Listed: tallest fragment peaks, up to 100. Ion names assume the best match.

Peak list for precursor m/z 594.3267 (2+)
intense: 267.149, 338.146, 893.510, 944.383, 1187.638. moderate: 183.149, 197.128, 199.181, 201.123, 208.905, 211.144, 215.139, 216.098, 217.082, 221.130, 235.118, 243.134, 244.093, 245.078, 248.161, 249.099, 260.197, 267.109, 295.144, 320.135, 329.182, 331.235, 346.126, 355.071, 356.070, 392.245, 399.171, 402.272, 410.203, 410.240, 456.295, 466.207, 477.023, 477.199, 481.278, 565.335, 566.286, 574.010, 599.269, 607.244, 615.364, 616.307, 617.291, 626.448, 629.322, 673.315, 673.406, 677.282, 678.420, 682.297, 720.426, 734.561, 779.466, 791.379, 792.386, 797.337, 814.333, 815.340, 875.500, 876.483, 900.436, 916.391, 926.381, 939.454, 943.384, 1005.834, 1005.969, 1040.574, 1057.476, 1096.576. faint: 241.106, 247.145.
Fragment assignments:
m/z 260.197: y2
m/z 267.149: a2
m/z 295.144: b2
m/z 329.182: int NTL
m/z 331.235: y3
m/z 402.272: y4
m/z 565.335: y5
m/z 678.420: y6
m/z 779.466: y7
m/z 875.500: y8-H2O
m/z 876.483: y8-NH3
m/z 893.510: y8
m/z 1040.574: y9
Candidate: FFNTLYAALK (prob. 99%)
Molecular formula: C59H86N12O14
Error: +0.2 ppm
Intensity explained: 32%
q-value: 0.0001
Source protein: 18S rRNA (guanine(1575)-N(7))-methyltransferase (BUD23, P25627)
Protein positions: 140-149

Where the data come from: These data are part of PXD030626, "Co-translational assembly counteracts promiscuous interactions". Sample origin: Saccharomyces cerevisiae. The study asks whether structural motifs in yeast nucleoporins drive co-translational assembly of nuclear pore subcomplexes. Quantitative mass spectrometry of StrepII-tagged Nsp1 pull-downs compared complex composition between Nup57 wild-type and Nup57 mutant strains (alpha-beta domain deletion and CCS1 chimeras with Nup82). Digestion enzyme: trypsin. The experiment used Orbitrap Fusion Lumos as its mass spectrometer. Peaks come from MaxQuant's processed lists, in which most multiply charged fragments are given as 1+.